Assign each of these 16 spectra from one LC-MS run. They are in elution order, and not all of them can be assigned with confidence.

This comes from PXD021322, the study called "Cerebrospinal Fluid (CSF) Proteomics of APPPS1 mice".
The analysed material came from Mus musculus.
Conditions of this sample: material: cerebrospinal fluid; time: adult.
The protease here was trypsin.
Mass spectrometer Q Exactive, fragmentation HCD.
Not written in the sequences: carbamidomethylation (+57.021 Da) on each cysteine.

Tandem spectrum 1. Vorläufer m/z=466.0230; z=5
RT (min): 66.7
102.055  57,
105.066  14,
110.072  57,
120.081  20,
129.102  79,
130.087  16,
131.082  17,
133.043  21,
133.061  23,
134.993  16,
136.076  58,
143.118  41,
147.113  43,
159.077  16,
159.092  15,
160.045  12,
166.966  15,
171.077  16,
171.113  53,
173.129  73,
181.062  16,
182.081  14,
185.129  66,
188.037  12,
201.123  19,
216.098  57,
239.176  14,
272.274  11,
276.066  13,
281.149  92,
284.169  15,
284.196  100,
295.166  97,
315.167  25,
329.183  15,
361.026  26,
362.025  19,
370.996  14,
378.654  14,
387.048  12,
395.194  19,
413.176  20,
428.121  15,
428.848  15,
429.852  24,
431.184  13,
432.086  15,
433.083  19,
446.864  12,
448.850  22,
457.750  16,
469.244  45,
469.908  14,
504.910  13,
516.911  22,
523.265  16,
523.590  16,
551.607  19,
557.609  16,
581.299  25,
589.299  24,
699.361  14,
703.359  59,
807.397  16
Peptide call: SQTNLTDCPFHDQPHLMRK at M+1, probability 80%
Assigned peaks:
102.055  57 ?,
105.066  14 ?,
110.072  57 imm H,
120.081  20 imm F,
129.102  79 y1-H2O,
130.087  16 y1-NH3,
131.082  17 ?,
133.043  21 imm C(cam),
133.061  23 ?,
134.993  16 ?,
136.076  58 ?,
143.118  41 ?,
147.113  43 y1,
159.077  16 ?,
159.092  15 ?,
160.045  12 ?,
166.966  15 ?,
171.077  16 ?,
171.113  53 ?,
173.129  73 ?,
181.062  16 ?,
182.081  14 ?,
185.129  66 ?,
188.037  12 ?,
201.123  19 ?,
216.098  57 b2,
239.176  14 ?,
272.274  11 ?,
276.066  13 ?,
281.149  92 ?,
284.169  15 ?,
284.196  100 ?,
295.166  97 ?,
315.167  25 ?,
329.183  15 ?,
361.026  26 ?,
362.025  19 ?,
370.996  14 ?,
378.654  14 ?,
387.048  12 ?,
395.194  19 ?,
413.176  20 b4-H2O,
428.121  15 ?,
428.848  15 ?,
429.852  24 ?,
431.184  13 b4,
432.086  15 ?,
433.083  19 ?,
446.864  12 ?,
448.850  22 ?,
457.750  16 ?,
469.244  45 y11+++,
469.908  14 ?,
504.910  13 ?,
516.911  22 ?,
523.265  16 ?,
523.590  16 ?,
551.607  19 ?,
557.609  16 ?,
581.299  25 y9++,
589.299  24 ?,
699.361  14 ?,
703.359  59 y11++,
807.397  16 ?

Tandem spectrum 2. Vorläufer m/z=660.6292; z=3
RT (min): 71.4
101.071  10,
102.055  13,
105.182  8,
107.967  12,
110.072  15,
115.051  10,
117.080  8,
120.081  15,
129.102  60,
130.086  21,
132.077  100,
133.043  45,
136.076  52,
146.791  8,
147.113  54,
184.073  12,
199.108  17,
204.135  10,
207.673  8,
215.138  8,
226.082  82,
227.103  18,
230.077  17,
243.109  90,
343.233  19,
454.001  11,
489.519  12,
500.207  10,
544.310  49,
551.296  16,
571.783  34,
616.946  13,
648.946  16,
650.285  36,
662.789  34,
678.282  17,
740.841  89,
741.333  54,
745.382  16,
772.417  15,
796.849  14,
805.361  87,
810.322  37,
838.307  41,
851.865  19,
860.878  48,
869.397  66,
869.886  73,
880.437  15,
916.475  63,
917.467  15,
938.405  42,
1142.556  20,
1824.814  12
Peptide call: no confident match

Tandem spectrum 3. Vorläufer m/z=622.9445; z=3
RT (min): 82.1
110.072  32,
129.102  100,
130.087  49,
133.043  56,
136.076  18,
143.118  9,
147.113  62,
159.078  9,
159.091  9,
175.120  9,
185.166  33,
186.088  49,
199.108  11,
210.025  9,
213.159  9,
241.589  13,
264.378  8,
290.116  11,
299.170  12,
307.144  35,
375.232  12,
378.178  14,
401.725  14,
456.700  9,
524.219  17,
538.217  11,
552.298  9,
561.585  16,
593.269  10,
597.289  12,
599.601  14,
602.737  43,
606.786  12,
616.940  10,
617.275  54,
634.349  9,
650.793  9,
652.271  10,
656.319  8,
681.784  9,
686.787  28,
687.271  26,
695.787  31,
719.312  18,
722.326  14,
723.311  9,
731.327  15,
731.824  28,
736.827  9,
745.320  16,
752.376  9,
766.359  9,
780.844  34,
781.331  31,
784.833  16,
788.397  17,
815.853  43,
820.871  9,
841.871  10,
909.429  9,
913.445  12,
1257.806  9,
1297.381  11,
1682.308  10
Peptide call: ANLMHNLGGEEVSVACK, carrying a calcium ion in place of two protons (+37.947 Da) at an undetermined site, probability 90%
From protein: Alpha-2-HS-glycoprotein (Ahsg, P29699)
Assigned peaks:
110.072  32 imm H,
129.102  100 y1-H2O,
130.087  49 y1-NH3,
133.043  56 imm C(cam),
136.076  18 ?,
143.118  9 ?,
147.113  62 y1,
159.078  9 ?,
159.091  9 ?,
175.120  9 ?,
185.166  33 ?,
186.088  49 b2,
199.108  11 ?,
210.025  9 ?,
213.159  9 ?,
241.589  13 ?,
264.378  8 ?,
290.116  11 y2-NH3,
299.170  12 b3,
307.144  35 y2,
375.232  12 ?,
378.178  14 y3,
401.725  14 ?,
456.700  9 ?,
524.219  17 ?,
538.217  11 b10++,
552.298  9 ?,
561.585  16 ?,
593.269  10 ?,
597.289  12 ?,
599.601  14 ?,
602.737  43 b11++,
606.786  12 ?,
616.940  10 p-H2O+++,
617.275  54 p-NH3+++,
634.349  9 ?,
650.793  9 ?,
652.271  10 b12++,
656.319  8 ?,
681.784  9 ?,
686.787  28 b13-H2O++,
687.271  26 b13-NH3++,
695.787  31 b13++,
719.312  18 y13++,
722.326  14 ?,
723.311  9 ?,
731.327  15 ?,
731.824  28 ?,
736.827  9 ?,
745.320  16 b14++,
752.376  9 ?,
766.359  9 ?,
780.844  34 b15++,
781.331  31 ?,
784.833  16 y14++,
788.397  17 ?,
815.853  43 ?,
820.871  9 ?,
841.871  10 ?,
909.429  9 ?,
913.445  12 ?,
1257.806  9 ?,
1297.381  11 ?,
1682.308  10 ?

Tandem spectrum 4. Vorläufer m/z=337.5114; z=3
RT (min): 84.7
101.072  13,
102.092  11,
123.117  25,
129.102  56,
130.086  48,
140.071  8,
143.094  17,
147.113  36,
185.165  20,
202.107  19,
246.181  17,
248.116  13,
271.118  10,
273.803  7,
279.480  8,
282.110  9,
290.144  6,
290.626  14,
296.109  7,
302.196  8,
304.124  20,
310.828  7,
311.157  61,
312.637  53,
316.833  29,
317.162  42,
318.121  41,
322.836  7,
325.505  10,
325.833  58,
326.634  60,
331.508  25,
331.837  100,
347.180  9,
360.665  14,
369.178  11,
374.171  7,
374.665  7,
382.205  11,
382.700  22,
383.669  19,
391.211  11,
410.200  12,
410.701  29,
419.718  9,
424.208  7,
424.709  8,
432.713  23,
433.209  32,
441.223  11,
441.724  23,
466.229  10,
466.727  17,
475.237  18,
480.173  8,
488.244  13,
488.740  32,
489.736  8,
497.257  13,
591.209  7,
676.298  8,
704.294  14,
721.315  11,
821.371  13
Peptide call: unassigned

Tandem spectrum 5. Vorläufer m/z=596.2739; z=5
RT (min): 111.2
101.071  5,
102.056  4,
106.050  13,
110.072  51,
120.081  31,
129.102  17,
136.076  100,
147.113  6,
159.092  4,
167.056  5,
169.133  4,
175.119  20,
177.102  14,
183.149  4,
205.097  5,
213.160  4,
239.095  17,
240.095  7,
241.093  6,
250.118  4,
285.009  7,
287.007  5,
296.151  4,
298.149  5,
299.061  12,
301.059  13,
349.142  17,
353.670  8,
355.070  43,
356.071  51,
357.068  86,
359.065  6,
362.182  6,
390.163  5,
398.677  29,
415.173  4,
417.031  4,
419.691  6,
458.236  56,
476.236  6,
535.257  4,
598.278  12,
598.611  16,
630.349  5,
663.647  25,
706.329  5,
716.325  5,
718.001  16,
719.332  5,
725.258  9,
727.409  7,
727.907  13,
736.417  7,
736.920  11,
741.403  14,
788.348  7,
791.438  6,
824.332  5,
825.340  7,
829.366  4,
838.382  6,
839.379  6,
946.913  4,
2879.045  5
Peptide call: NYHM[+15.9949]YVYPVHWQFNELDQHPADR at M+2, probability 90%; or NYHM[+15.9949]YVYPVHWQFN[+0.9840]ELDQHPADR at M+1, probability 5%
Deamidation and a 13C precursor both add about 1 Da.
Monoisotopic mass: 2974.3245 Da
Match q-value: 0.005
From protein: SPARC-like protein 1 (Sparcl1, P70663)
Assigned peaks for the first candidate:
101.071  5 imm Q,
102.056  4 imm E,
106.050  13 ?,
110.072  51 imm H,
120.081  31 imm F,
129.102  17 ?,
136.076  100 imm Y,
147.113  6 ?,
159.092  4 imm W,
167.056  5 ?,
169.133  4 ?,
175.119  20 y1,
177.102  14 ?,
183.149  4 ?,
205.097  5 ?,
213.160  4 ?,
239.095  17 ?,
240.095  7 ?,
241.093  6 ?,
250.118  4 a2,
285.009  7 ?,
287.007  5 ?,
296.151  4 ?,
298.149  5 y5++,
299.061  12 ?,
301.059  13 ?,
349.142  17 ?,
353.670  8 y6-NH3++,
355.070  43 ?,
356.071  51 ?,
357.068  86 ?,
359.065  6 ?,
362.182  6 y6++,
390.163  5 ?,
398.677  29 ?,
415.173  4 b3,
417.031  4 ?,
419.691  6 y7++,
458.236  56 y4,
476.236  6 y8++,
535.257  4 ?,
598.278  12 y14+++,
598.611  16 y14+++ isotope,
630.349  5 ?,
663.647  25 y16+++,
706.329  5 y6-NH3,
716.325  5 ?,
718.001  16 y17+++,
719.332  5 ?,
725.258  9 b5,
727.409  7 ?,
727.907  13 ?,
736.417  7 ?,
736.920  11 ?,
741.403  14 ?,
788.348  7 ?,
791.438  6 ?,
824.332  5 b6,
825.340  7 b6 isotope,
829.366  4 ?,
838.382  6 y7,
839.379  6 y7 isotope,
946.913  4 ?,
2879.045  5 ?

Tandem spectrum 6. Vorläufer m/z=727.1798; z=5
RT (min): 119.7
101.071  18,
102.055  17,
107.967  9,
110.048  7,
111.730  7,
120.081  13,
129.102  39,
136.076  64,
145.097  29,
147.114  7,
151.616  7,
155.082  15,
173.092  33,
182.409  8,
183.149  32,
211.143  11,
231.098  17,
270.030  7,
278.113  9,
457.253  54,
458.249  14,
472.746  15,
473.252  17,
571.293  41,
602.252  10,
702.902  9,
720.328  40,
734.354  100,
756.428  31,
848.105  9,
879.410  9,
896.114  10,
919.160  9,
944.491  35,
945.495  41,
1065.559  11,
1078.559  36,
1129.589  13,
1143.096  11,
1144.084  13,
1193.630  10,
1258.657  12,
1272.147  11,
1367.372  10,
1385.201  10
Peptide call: ATETQGVNLLFSSRRGHIFVQTDQPIYNPGQR at M+2, probability 55%
Assigned peaks:
101.071  18 imm Q,
102.055  17 imm E,
107.967  9 ?,
110.048  7 ?,
111.730  7 ?,
120.081  13 imm F,
129.102  39 ?,
136.076  64 imm Y,
145.097  29 a2,
147.114  7 ?,
151.616  7 ?,
155.082  15 b2-H2O,
173.092  33 b2,
182.409  8 ?,
183.149  32 internal PI-CO,
211.143  11 internal PI,
231.098  17 internal TE,
270.030  7 ?,
278.113  9 internal YN,
457.253  54 y4,
458.249  14 ?,
472.746  15 y8++,
473.252  17 y8++ isotope,
571.293  41 y5,
602.252  10 ?,
702.902  9 ?,
720.328  40 ?,
734.354  100 y6,
756.428  31 ?,
848.105  9 ?,
879.410  9 ?,
896.114  10 b24+++,
919.160  9 ?,
944.491  35 y8,
945.495  41 y8 isotope,
1065.559  11 ?,
1078.559  36 ?,
1129.589  13 ?,
1143.096  11 ?,
1144.084  13 ?,
1193.630  10 ?,
1258.657  12 ?,
1272.147  11 ?,
1367.372  10 ?,
1385.201  10 ?

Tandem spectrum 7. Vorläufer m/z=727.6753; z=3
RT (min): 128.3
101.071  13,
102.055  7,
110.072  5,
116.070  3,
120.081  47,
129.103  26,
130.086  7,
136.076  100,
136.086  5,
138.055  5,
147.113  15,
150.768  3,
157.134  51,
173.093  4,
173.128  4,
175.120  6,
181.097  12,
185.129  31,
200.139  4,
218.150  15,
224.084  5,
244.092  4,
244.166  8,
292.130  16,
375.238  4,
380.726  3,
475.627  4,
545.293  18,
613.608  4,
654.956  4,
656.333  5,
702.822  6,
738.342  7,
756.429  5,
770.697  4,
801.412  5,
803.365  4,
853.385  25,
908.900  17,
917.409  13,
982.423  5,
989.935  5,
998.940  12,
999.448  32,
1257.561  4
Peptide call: ALYQTEAFTADFQQPTEAK and a sodium ion in place of a proton (+21.982 Da), position not fixed by the fragments, probability 90%
From protein: Serine protease inhibitor A3K (Serpina3k, P07759)
Assigned peaks:
101.071  13 imm Q,
102.055  7 imm E,
110.072  5 ?,
116.070  3 ?,
120.081  47 imm F,
129.103  26 y1-H2O,
130.086  7 y1-NH3,
136.076  100 imm Y,
136.086  5 ?,
138.055  5 ?,
147.113  15 y1,
150.768  3 ?,
157.134  51 a2,
173.093  4 internal TA,
173.128  4 ?,
175.120  6 ?,
181.097  12 ?,
185.129  31 b2,
200.139  4 y2-H2O,
218.150  15 y2,
224.084  5 ?,
244.092  4 ?,
244.166  8 ?,
292.130  16 internal YQ,
375.238  4 ?,
380.726  3 ?,
475.627  4 ?,
545.293  18 y5,
613.608  4 ?,
654.956  4 ?,
656.333  5 ?,
702.822  6 y12++,
738.342  7 y13++,
756.429  5 ?,
770.697  4 ?,
801.412  5 y7,
803.365  4 ?,
853.385  25 y15++,
908.900  17 y16-NH3++,
917.409  13 y16++,
982.423  5 ?,
989.935  5 y17-H2O++,
998.940  12 y17++,
999.448  32 ?,
1257.561  4 y11

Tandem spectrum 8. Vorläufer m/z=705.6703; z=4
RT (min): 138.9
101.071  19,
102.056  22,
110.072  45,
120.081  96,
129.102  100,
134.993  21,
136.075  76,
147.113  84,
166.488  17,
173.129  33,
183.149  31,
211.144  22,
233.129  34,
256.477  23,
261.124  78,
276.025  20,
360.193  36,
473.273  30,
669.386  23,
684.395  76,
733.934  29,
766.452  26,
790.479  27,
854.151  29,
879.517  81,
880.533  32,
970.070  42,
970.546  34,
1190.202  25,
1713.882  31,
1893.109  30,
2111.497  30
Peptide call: IPPKSSVAVPYVIVPLKIGQQEVEVK at M+2, probability 60%
Assigned peaks:
101.071  19 imm Q,
102.056  22 imm E,
110.072  45 ?,
120.081  96 ?,
129.102  100 y1-H2O,
134.993  21 ?,
136.075  76 imm Y,
147.113  84 y1,
166.488  17 ?,
173.129  33 ?,
183.149  31 a2,
211.144  22 b2,
233.129  34 ?,
256.477  23 ?,
261.124  78 ?,
276.025  20 ?,
360.193  36 internal VPY,
473.273  30 internal PYVI,
669.386  23 ?,
684.395  76 y12++,
733.934  29 y13++,
766.452  26 ?,
790.479  27 y14++,
854.151  29 ?,
879.517  81 b9,
880.533  32 ?,
970.070  42 y17++,
970.546  34 ?,
1190.202  25 ?,
1713.882  31 ?,
1893.109  30 ?,
2111.497  30 ?

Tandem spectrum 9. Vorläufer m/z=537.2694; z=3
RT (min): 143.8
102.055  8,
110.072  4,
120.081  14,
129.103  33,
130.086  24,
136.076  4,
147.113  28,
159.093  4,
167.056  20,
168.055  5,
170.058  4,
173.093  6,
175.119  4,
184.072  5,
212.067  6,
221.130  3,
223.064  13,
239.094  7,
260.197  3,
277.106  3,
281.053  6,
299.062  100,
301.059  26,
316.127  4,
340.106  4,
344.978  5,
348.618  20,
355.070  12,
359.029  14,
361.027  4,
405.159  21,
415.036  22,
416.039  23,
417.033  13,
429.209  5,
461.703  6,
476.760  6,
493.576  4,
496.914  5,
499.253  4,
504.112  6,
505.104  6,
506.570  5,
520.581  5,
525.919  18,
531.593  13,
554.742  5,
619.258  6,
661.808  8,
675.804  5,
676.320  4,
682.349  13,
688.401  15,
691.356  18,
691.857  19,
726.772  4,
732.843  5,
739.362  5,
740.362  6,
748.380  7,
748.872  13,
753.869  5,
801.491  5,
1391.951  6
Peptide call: NNGKEDLIWEILK plus a calcium ion in place of two protons (+37.947 Da), site not determined, probability 90%
From protein: Serotransferrin (Tf, Q921I1)
Assigned peaks:
102.055  8 imm E,
110.072  4 ?,
120.081  14 ?,
129.103  33 y1-H2O,
130.086  24 y1-NH3,
136.076  4 ?,
147.113  28 y1,
159.093  4 imm W,
167.056  20 ?,
168.055  5 ?,
170.058  4 ?,
173.093  6 ?,
175.119  4 ?,
184.072  5 ?,
212.067  6 b2-NH3,
221.130  3 ?,
223.064  13 ?,
239.094  7 ?,
260.197  3 y2,
277.106  3 ?,
281.053  6 ?,
299.062  100 ?,
301.059  26 ?,
316.127  4 ?,
340.106  4 b6-NH3++,
344.978  5 ?,
348.618  20 b6++,
355.070  12 ?,
359.029  14 ?,
361.027  4 ?,
405.159  21 b7++,
415.036  22 ?,
416.039  23 ?,
417.033  13 ?,
429.209  5 ?,
461.703  6 b8++,
476.760  6 ?,
493.576  4 ?,
496.914  5 ?,
499.253  4 y12+++,
504.112  6 ?,
505.104  6 ?,
506.570  5 ?,
520.581  5 ?,
525.919  18 ?,
531.593  13 p-NH3+++,
554.742  5 b9++,
619.258  6 b10++,
661.808  8 ?,
675.804  5 b11++,
676.320  4 ?,
682.349  13 y11-H2O++,
688.401  15 y5,
691.356  18 y11++,
691.857  19 y11++ isotope,
726.772  4 ?,
732.843  5 ?,
739.362  5 ?,
740.362  6 ?,
748.380  7 y12++,
748.872  13 ?,
753.869  5 ?,
801.491  5 y6,
1391.951  6 ?

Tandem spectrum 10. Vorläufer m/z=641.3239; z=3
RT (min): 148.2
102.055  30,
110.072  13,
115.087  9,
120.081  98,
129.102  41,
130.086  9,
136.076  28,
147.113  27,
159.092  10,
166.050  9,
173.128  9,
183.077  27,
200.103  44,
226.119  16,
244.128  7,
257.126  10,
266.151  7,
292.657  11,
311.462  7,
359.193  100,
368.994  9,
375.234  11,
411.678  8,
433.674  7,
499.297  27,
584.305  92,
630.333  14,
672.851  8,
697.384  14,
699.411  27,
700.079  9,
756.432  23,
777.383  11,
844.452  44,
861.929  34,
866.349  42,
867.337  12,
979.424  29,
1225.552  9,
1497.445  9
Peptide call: AQGLTEEDIVFLPQPDK with a sodium ion in place of a proton (+21.982 Da); the site is not settled, probability 90%
From protein: Prostaglandin-H2 D-isomerase (Ptgds, O09114)
Assigned peaks:
102.055  30 imm E,
110.072  13 ?,
115.087  9 ?,
120.081  98 imm F,
129.102  41 y1-H2O,
130.086  9 y1-NH3,
136.076  28 ?,
147.113  27 y1,
159.092  10 ?,
166.050  9 ?,
173.128  9 ?,
183.077  27 b2-NH3,
200.103  44 b2,
226.119  16 internal PQ,
244.128  7 y4++,
257.126  10 b3,
266.151  7 ?,
292.657  11 y5++,
311.462  7 ?,
359.193  100 y3,
368.994  9 ?,
375.234  11 ?,
411.678  8 ?,
433.674  7 ?,
499.297  27 ?,
584.305  92 y5,
630.333  14 ?,
672.851  8 ?,
697.384  14 y6,
699.411  27 ?,
700.079  9 ?,
756.432  23 ?,
777.383  11 ?,
844.452  44 y7,
861.929  34 y15++,
866.349  42 b8,
867.337  12 ?,
979.424  29 b9,
1225.552  9 b11,
1497.445  9 ?

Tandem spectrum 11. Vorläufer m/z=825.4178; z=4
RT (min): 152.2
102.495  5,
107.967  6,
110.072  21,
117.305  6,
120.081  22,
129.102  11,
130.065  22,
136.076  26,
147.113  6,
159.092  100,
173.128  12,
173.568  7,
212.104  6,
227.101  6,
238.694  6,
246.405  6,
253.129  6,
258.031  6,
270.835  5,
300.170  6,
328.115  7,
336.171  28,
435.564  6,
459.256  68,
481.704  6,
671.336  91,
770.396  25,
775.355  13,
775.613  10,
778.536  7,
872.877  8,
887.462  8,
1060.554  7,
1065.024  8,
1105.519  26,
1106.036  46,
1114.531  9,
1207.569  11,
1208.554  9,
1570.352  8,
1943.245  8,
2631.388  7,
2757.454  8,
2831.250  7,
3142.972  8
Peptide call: VTDSGSSEEKLYSLHPDPIATWLVPDPSQK at M+2, probability 60%
Assigned peaks:
102.495  5 ?,
107.967  6 ?,
110.072  21 imm H,
117.305  6 ?,
120.081  22 ?,
129.102  11 y1-H2O,
130.065  22 ?,
136.076  26 imm Y,
147.113  6 y1,
159.092  100 imm W,
173.128  12 a2,
173.568  7 ?,
212.104  6 ?,
227.101  6 ?,
238.694  6 ?,
246.405  6 ?,
253.129  6 ?,
258.031  6 ?,
270.835  5 ?,
300.170  6 internal WL,
328.115  7 ?,
336.171  28 y6++,
435.564  6 ?,
459.256  68 y4,
481.704  6 ?,
671.336  91 y6,
770.396  25 y7,
775.355  13 ?,
775.613  10 ?,
778.536  7 ?,
872.877  8 ?,
887.462  8 ?,
1060.554  7 ?,
1065.024  8 ?,
1105.519  26 ?,
1106.036  46 b21-NH3++,
1114.531  9 b21++,
1207.569  11 b22++,
1208.554  9 ?,
1570.352  8 ?,
1943.245  8 ?,
2631.388  7 ?,
2757.454  8 ?,
2831.250  7 ?,
3142.972  8 ?

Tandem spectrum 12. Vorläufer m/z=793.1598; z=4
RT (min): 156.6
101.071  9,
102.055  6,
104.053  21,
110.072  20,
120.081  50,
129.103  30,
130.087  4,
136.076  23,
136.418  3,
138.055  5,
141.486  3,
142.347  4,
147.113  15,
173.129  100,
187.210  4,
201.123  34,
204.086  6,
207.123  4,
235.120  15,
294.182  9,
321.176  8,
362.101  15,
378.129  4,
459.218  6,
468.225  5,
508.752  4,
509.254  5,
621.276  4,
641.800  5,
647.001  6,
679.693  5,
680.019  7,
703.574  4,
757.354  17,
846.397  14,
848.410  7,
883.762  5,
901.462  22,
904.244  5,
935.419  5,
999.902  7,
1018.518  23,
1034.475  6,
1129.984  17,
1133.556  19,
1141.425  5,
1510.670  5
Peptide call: RWYDVQSVVPHPGSRPDSLEDDLILFK at M+1, probability 90%
Monoisotopic mass: 3167.6040 Da
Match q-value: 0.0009
From protein: Complement factor D (Cfd, P03953)
Assigned peaks:
101.071  9 imm Q,
102.055  6 imm E,
104.053  21 ?,
110.072  20 imm H,
120.081  50 imm F,
129.103  30 y1-H2O,
130.087  4 y1-NH3,
136.076  23 imm Y,
136.418  3 ?,
138.055  5 ?,
141.486  3 ?,
142.347  4 ?,
147.113  15 y1,
173.129  100 ?,
187.210  4 ?,
201.123  34 ?,
204.086  6 ?,
207.123  4 ?,
235.120  15 ?,
294.182  9 y2,
321.176  8 ?,
362.101  15 ?,
378.129  4 ?,
459.218  6 b7-H2O++,
468.225  5 b7++,
508.752  4 b8-H2O++,
509.254  5 b8-H2O++ isotope,
621.276  4 b4,
641.800  5 ?,
647.001  6 y17+++,
679.693  5 ?,
680.019  7 ?,
703.574  4 ?,
757.354  17 ?,
846.397  14 ?,
848.410  7 b6,
883.762  5 b23+++,
901.462  22 y16++,
904.244  5 ?,
935.419  5 b7,
999.902  7 ?,
1018.518  23 y18++,
1034.475  6 ?,
1129.984  17 ?,
1133.556  19 b9,
1141.425  5 ?,
1510.670  5 ?

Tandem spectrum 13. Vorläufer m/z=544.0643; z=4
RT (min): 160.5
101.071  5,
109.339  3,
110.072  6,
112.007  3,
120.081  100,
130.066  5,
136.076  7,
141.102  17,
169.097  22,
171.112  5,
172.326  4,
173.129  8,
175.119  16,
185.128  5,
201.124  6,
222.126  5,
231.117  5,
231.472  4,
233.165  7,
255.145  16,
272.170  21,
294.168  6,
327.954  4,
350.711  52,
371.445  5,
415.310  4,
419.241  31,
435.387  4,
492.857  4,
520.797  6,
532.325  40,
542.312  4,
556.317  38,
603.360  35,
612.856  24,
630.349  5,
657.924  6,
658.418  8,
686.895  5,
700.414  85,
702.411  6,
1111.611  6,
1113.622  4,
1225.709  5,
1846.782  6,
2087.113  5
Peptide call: LKHSFVQSLALFTPALFPR at M+1, probability 99%
Monoisotopic mass: 2171.2255 Da
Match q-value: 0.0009
From protein: Angiotensinogen (Agt, P11859)
Assigned peaks:
101.071  5 imm Q,
109.339  3 ?,
110.072  6 imm H,
112.007  3 ?,
120.081  100 imm F,
130.066  5 ?,
136.076  7 ?,
141.102  17 internal PA-CO,
169.097  22 internal PA,
171.112  5 ?,
172.326  4 ?,
173.129  8 internal SL-CO,
175.119  16 y1,
185.128  5 internal LA,
201.124  6 internal SL,
222.126  5 ?,
231.117  5 ?,
231.472  4 ?,
233.165  7 ?,
255.145  16 y2-NH3,
272.170  21 y2,
294.168  6 ?,
327.954  4 ?,
350.711  52 y6++,
371.445  5 ?,
415.310  4 ?,
419.241  31 y3,
435.387  4 ?,
492.857  4 ?,
520.797  6 b9++,
532.325  40 y4,
542.312  4 ?,
556.317  38 b10++,
603.360  35 y5,
612.856  24 b11++,
630.349  5 ?,
657.924  6 ?,
658.418  8 ?,
686.895  5 ?,
700.414  85 y6,
702.411  6 ?,
1111.611  6 ?,
1113.622  4 ?,
1225.709  5 ?,
1846.782  6 ?,
2087.113  5 ?

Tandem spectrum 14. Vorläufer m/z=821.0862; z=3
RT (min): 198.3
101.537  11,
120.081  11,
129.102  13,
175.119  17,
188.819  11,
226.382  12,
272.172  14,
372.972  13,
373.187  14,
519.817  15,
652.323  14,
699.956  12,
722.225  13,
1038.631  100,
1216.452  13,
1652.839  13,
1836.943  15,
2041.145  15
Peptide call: CEGSQCPFQLTLPTLTIQLPR at M+2, probability 60%
Assigned peaks:
101.537  11 ?,
120.081  11 imm F,
129.102  13 ?,
175.119  17 y1,
188.819  11 ?,
226.382  12 ?,
272.172  14 y2,
372.972  13 ?,
373.187  14 internal PFQ,
519.817  15 y9++,
652.323  14 ?,
699.956  12 ?,
722.225  13 b6,
1038.631  100 y9,
1216.452  13 ?,
1652.839  13 ?,
1836.943  15 ?,
2041.145  15 ?

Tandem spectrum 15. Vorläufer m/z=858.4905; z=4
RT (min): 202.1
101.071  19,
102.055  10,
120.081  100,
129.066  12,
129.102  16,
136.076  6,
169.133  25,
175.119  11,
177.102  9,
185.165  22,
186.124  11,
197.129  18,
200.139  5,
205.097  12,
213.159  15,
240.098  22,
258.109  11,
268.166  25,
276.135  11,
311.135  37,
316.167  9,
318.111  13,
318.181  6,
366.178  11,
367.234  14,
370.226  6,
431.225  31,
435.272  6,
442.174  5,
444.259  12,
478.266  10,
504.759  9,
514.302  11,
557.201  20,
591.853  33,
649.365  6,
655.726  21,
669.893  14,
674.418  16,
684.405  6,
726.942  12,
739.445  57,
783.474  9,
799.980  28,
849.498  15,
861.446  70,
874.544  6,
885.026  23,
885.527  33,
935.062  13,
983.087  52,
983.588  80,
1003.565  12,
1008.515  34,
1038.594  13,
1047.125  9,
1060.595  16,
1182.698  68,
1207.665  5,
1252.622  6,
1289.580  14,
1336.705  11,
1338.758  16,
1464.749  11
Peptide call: VLGKYISLEGFEQPVAVFLGVPFAKPPLGSLR at M+2, probability 90%
Monoisotopic mass: 3427.9272 Da
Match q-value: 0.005
From protein: Carboxylesterase 1C (Ces1c, P23953)
Assigned peaks:
101.071  19 imm Q,
102.055  10 imm E,
120.081  100 imm F,
129.066  12 ?,
129.102  16 ?,
136.076  6 imm Y,
169.133  25 internal PV-CO,
175.119  11 y1,
177.102  9 internal GF-CO,
185.165  22 a2,
186.124  11 internal GK,
197.129  18 internal PV,
200.139  5 internal AK,
205.097  12 internal GF,
213.159  15 b2,
240.098  22 internal EQ-H2O,
258.109  11 internal EQ,
268.166  25 internal PVA,
276.135  11 ?,
311.135  37 ?,
316.167  9 internal PFA,
318.111  13 ?,
318.181  6 internal AVF,
366.178  11 ?,
367.234  14 internal PVAV,
370.226  6 y7++,
431.225  31 ?,
435.272  6 ?,
442.174  5 ?,
444.259  12 internal PFAK,
478.266  10 ?,
504.759  9 ?,
514.302  11 internal PVAVF,
557.201  20 ?,
591.853  33 y11++,
649.365  6 ?,
655.726  21 y19+++,
669.893  14 y13++,
674.418  16 b6,
684.405  6 ?,
726.942  12 ?,
739.445  57 y7,
783.474  9 ?,
799.980  28 y15++,
849.498  15 y16++,
861.446  70 ?,
874.544  6 b8,
885.026  23 y17++,
885.527  33 y17++ isotope,
935.062  13 ?,
983.087  52 y19++,
983.588  80 y19++ isotope,
1003.565  12 b9,
1008.515  34 ?,
1038.594  13 y20-NH3++,
1047.125  9 y20++,
1060.595  16 b10,
1182.698  68 y11,
1207.665  5 b11,
1252.622  6 ?,
1289.580  14 ?,
1336.705  11 b12,
1338.758  16 ?,
1464.749  11 b13

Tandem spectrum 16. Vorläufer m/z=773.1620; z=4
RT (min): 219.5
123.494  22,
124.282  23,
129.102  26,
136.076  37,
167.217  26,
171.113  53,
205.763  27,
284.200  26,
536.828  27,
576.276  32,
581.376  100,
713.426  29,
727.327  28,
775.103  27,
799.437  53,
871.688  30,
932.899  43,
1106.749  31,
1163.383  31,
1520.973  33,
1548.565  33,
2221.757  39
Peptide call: AVLTIDETGTEAAAATVLQVATYSMPPIVR at M+1, probability 50%; or AVLTMDETGTEAAAATVLLAVPYSMPPIVR at M+2, probability 5%
The evidence is split between these peptides.
Assigned peaks for the first candidate:
123.494  22 ?,
124.282  23 ?,
129.102  26 ?,
136.076  37 imm Y,
167.217  26 ?,
171.113  53 b2,
205.763  27 ?,
284.200  26 b3,
536.828  27 ?,
576.276  32 ?,
581.376  100 y5,
713.426  29 ?,
727.327  28 ?,
775.103  27 ?,
799.437  53 y7,
871.688  30 ?,
932.899  43 ?,
1106.749  31 ?,
1163.383  31 ?,
1520.973  33 ?,
1548.565  33 ?,
2221.757  39 ?